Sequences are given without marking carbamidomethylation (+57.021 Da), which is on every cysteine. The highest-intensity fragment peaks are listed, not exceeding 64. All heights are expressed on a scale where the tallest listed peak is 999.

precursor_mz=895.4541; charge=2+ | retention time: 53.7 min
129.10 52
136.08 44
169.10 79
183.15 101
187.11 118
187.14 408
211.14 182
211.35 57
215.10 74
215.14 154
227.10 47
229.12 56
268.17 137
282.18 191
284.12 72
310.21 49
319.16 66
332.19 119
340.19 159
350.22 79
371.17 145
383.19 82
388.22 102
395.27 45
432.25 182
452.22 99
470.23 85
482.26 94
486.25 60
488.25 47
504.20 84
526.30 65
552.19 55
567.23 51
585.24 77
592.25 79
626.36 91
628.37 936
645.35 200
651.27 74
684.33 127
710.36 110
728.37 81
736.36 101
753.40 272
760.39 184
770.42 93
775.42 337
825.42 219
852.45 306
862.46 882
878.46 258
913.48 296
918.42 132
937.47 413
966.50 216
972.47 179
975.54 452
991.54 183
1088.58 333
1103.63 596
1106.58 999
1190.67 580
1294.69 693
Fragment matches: y3 +GDK 319.16, y4 +I 432.25, y6 +PV 628.37, y7 +F 775.42, y8 +S 862.46, y9 +I 975.54, y10 +M 1106.58, b2 +DV 215.10, b6 585.24, b7 +V 684.33, y1-H2O 129.10, y10-H2O 1088.58, b3-H2O 284.12, b6-H2O 567.23, a2 187.11, int. PAV 268.17, int. PVI 310.21, int. DPAV 383.19, int. PVIGD 482.26
Leading candidate: DVSDPAVMISFPVIGDK [confident]
Calculated mass: 1788.8968 Da; Bond coverage: 9 of 16; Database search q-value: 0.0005; Neutral mass: 1788.894 Da; Order not fixed by the main ion series: D1-V2, S3-A6, P12-V13, G15-K17

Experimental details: Taxonomy: Polytomella sp. SAG 198.80. Sample conditions: strain: SAG 198.80; material: cells; medium: HAP medium with acetate (1 gC/L); time: exponential growth phase. Digestion protease: trypsin. Instrument used: Q Exactive HF.